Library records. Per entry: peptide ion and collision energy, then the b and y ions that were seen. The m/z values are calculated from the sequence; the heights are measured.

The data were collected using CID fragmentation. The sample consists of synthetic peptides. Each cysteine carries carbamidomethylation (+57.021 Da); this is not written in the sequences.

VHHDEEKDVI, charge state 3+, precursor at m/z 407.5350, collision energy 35
	132.10[15.3] (y1)
	187.60[1.7] (b3^2+)
	231.17[3.4] (y2)
	237.13[13.6] (b2)
	245.11[11.9] (b4^2+)
	309.64[16.9] (b5^2+)
	374.19[27.1] (b3)
	438.20[11.9] (b7^2+)
	474.29[5.1] (y4)
	489.22[8.5] (b4)
	492.74[15.3] (y8^2+)
	495.72[33.9] (b8^2+)
	545.25[100.0] (b9^2+)
	561.26[35.6] (y9^2+)
	603.33[10.2] (y5)
	618.26[3.4] (b5)
	732.38[3.4] (y6)
	747.31[5.1] (b6)
	875.40[1.7] (b7)

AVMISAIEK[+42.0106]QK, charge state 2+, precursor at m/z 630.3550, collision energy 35
	275.17[5.0] (y2)
	302.15[25.0] (b3)
	415.24[30.0] (b4)
	445.28[51.0] (y3)
	479.78[5.0] (y8^2+)
	502.27[16.0] (b5)
	545.30[54.0] (y9^2+)
	557.30[7.0] (b10^2+)
	573.31[35.0] (b6)
	574.32[72.0] (y4)
	594.84[1.0] (y10^2+)
	686.39[46.0] (b7)
	687.40[66.0] (y5)
	758.44[38.0] (y6)
	815.43[38.0] (b8)
	845.47[100.0] (y7)
	958.56[23.0] (y8)
	985.54[18.0] (b9)
	1089.60[17.0] (y9)
	1113.60[30.0] (b10)

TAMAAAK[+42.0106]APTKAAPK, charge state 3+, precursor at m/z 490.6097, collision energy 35
	173.09[8.0] (b2)
	304.13[6.0] (b3)
	356.72[2.0] (y7^2+)
	375.17[6.0] (b4)
	392.24[2.0] (y8^2+)
	428.22[3.0] (b9^2+)
	446.21[4.0] (b5)
	477.29[7.0] (y9^2+)
	478.75[3.0] (b10^2+)
	512.81[21.0] (y10^2+)
	517.24[1.0] (b6)
	548.33[34.0] (y11^2+)
	578.31[1.0] (b12^2+)
	583.85[45.0] (y12^2+)
	649.37[100.0] (y13^2+)
	684.89[3.0] (y14^2+)

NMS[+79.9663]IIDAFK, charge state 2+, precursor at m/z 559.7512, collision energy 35
	246.09[26.0] (b2)
	294.18[6.0] (y2)
	297.17[2.0] (y5^2+)
	353.71[2.0] (y6^2+)
	365.22[19.0] (y3)
	413.09[13.0] (b3)
	437.21[10.0] (y7^2+)
	480.25[44.0] (y4)
	502.73[66.0] (y8^2+)
	526.17[6.0] (b4)
	593.33[55.0] (y5)
	639.26[10.0] (b5)
	706.41[25.0] (y6)
	754.28[7.0] (b6)
	825.32[3.0] (b7)
	873.41[100.0] (y7)
	972.39[5.0] (b8)
	1004.45[2.0] (y8)

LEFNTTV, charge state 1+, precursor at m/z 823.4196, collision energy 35
	243.13[1.6] (b2)
	320.18[3.1] (y3)
	390.20[7.8] (b3)
	434.22[7.8] (y4)
	504.25[23.4] (b4)
	581.29[39.1] (y5)
	605.29[87.5] (b5)
	706.34[100.0] (b6)

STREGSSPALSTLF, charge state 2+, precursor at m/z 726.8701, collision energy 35
	279.17[6.9] (y2)
	345.19[2.8] (b3)
	380.22[2.8] (y3)
	467.25[9.7] (y4)
	474.23[2.8] (b4)
	493.75[8.3] (b10^2+)
	531.25[1.4] (b5)
	537.26[2.8] (b11^2+)
	580.33[8.3] (y5)
	587.79[19.4] (b12^2+)
	618.28[9.7] (b6)
	632.83[4.2] (y12^2+)
	644.33[100.0] (b13^2+)
	651.37[6.9] (y6)
	683.35[2.8] (y13^2+)
	705.32[23.6] (b7)
	748.42[18.1] (y7)
	835.46[2.8] (y8)
	873.41[9.7] (b9)
	979.51[1.4] (y10)
	986.49[36.1] (b10)
	1073.52[13.9] (b11)
	1174.57[16.7] (b12)

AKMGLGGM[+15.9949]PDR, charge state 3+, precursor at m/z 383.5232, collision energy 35
	175.12[13.0] (y1)
	194.10[13.0] (y3^2+)
	200.14[17.0] (b2)
	267.62[13.0] (y4^2+)
	290.15[3.0] (y2)
	296.13[6.0] (y5^2+)
	308.17[1.0] (b7^2+)
	324.64[21.0] (y6^2+)
	331.18[3.0] (b3)
	387.20[34.0] (y3)
	388.20[10.0] (b4)
	409.69[9.0] (y8^2+)
	430.21[2.0] (b9^2+)
	475.22[100.0] (y9^2+)
	487.73[1.0] (b10^2+)
	501.29[11.0] (b5)
	534.23[3.0] (y4)
	539.26[6.0] (y10^2+)
	558.31[4.0] (b6)
	591.26[2.0] (y5)
	615.33[7.0] (b7)
	648.28[5.0] (y6)
	762.36[4.0] (b8)

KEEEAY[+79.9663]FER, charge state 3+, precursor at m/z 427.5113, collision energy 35
	152.58[1.0] (y2^2+)
	175.12[13.0] (y1)
	226.12[27.0] (y3^2+)
	258.14[4.0] (b2)
	294.14[18.0] (b5^2+)
	304.16[27.0] (y2)
	347.63[32.0] (y4^2+)
	383.15[51.0] (y5^2+)
	387.19[12.0] (b3)
	415.65[100.0] (b6^2+)
	451.23[85.0] (y3)
	489.19[8.0] (b7^2+)
	512.19[4.0] (y7^2+)
	516.23[35.0] (b4)
	553.71[14.0] (b8^2+)
	576.72[5.0] (y8^2+)
	587.27[25.0] (b5)
	694.26[30.0] (y4)
	765.30[2.0] (y5)
	830.30[12.0] (b6)

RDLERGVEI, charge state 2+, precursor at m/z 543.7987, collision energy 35
	261.14[2.0] (y2)
	272.14[16.0] (b2)
	335.69[15.0] (b5^2+)
	364.20[6.0] (b6^2+)
	385.22[3.0] (b3)
	413.73[14.0] (b7^2+)
	478.25[100.0] (b8^2+)
	514.26[23.0] (b4)
	573.34[16.0] (y5)
	670.36[2.0] (b5)
	702.38[6.0] (y6)
	815.46[23.0] (y7)
	930.49[7.0] (y8)

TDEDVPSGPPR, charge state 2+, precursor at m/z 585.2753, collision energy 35
	217.08[2.0] (b2)
	305.67[1.0] (y6^2+)
	346.12[3.0] (b3)
	369.22[3.0] (y3)
	426.25[3.0] (y4)
	461.15[5.0] (b4)
	477.24[2.0] (y9^2+)
	513.28[2.0] (y5)
	560.22[57.0] (b5)
	610.33[100.0] (y6)
	657.27[1.0] (b6)
	709.40[5.0] (y7)
	744.30[1.0] (b7)
	801.33[2.0] (b8)
	824.43[5.0] (y8)
	953.47[4.0] (y9)

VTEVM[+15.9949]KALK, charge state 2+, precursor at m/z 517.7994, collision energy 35
	201.12[12.0] (b2)
	260.20[6.0] (y2)
	330.17[8.0] (b3)
	331.23[8.0] (y3)
	353.22[2.0] (y6^2+)
	417.74[30.0] (y7^2+)
	429.23[4.0] (b4)
	444.75[2.0] (b8^2+)
	459.33[16.0] (y4)
	468.27[100.0] (y8^2+)
	576.27[4.0] (b5)
	606.36[20.0] (y5)
	704.36[4.0] (b6)
	705.43[32.0] (y6)
	775.40[12.0] (b7)
	834.48[56.0] (y7)
	888.49[32.0] (b8)
	935.52[8.0] (y8)

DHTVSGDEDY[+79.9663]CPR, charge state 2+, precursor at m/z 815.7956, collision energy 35
	253.09[18.0] (b2)
	272.17[11.0] (y2)
	299.14[1.0] (b6^2+)
	354.14[11.0] (b3)
	421.17[2.0] (b8^2+)
	432.20[4.0] (y3)
	453.21[12.0] (b4)
	460.15[19.0] (y6^2+)
	517.67[2.0] (y7^2+)
	540.24[16.0] (b5)
	589.69[7.0] (y9^2+)
	597.26[3.0] (b6)
	600.20[10.0] (b10^2+)
	639.23[2.0] (y10^2+)
	675.23[39.0] (y4)
	689.75[11.0] (y11^2+)
	712.29[28.0] (b7)
	728.74[9.0] (b12^2+)
	758.28[50.0] (y12^2+)
	790.26[37.0] (y5)
	841.33[8.0] (b8)
	919.30[13.0] (y6)
	956.36[32.0] (b9)
	1034.33[12.0] (y7)
	1091.35[45.0] (y8)
	1178.38[100.0] (y9)
	1199.39[5.0] (b10)
	1277.45[46.0] (y10)
	1359.42[6.0] (b11)
	1378.50[25.0] (y11)
	1456.47[2.0] (b12)

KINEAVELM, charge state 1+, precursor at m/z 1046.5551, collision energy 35
	485.27[4.0] (b4)
	556.31[6.0] (b5)
	655.38[27.0] (b6)
	784.42[35.0] (b7)
	805.38[1.0] (y7)
	897.50[100.0] (b8)
	918.46[3.0] (y8)